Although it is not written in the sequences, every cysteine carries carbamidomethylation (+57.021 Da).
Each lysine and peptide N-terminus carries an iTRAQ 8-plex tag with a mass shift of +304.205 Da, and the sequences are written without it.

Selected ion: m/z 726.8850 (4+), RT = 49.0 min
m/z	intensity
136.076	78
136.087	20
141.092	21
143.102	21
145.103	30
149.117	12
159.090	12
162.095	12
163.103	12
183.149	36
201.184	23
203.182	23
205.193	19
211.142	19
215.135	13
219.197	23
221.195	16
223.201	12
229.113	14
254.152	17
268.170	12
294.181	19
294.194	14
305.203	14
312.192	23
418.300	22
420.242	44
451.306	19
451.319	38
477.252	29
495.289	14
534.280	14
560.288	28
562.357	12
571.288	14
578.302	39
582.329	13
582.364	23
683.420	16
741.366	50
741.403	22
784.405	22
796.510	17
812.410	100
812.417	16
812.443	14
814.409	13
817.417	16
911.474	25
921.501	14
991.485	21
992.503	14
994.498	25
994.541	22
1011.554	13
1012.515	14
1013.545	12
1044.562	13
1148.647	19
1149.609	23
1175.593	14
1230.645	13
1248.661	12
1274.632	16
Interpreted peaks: 451.319 -> y1, 582.364 -> y2, 1248.661 -> y8, 420.242 -> b1, 477.252 -> b2, 578.302 -> b3, 741.366 -> b4, 812.410 -> b5, 911.474 -> b6, 1012.515 -> b7, 1175.593 -> b8, 1274.632 -> b9, 1230.645 -> y8-18, 560.288 -> b3-18, 994.498 -> b7-18, 294.181 -> int PLT-18, 312.192 -> int PLT, 571.288 -> int PLTAGM, 136.076 -> imm Y
Peptide matches:
- DGTYAVTYVPLTAGMYTLTMK: 99%
Modifications: only the fixed ones
Calculated mass: 2903.5274 Da
Intensity explained: 44%
From protein: Calponin-homology (CH) domain-containing protein (FLNB, A0ABI7YC43)
Protein positions: 1187-1207
Observed mass: 2903.511 Da

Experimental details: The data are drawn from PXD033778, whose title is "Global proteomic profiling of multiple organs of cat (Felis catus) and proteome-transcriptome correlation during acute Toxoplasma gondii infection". This one is from Felis catus. Conditions of this sample: time: 7 days post-infection. For digestion, trypsin was used. Spectra were acquired on TripleTOF 5600.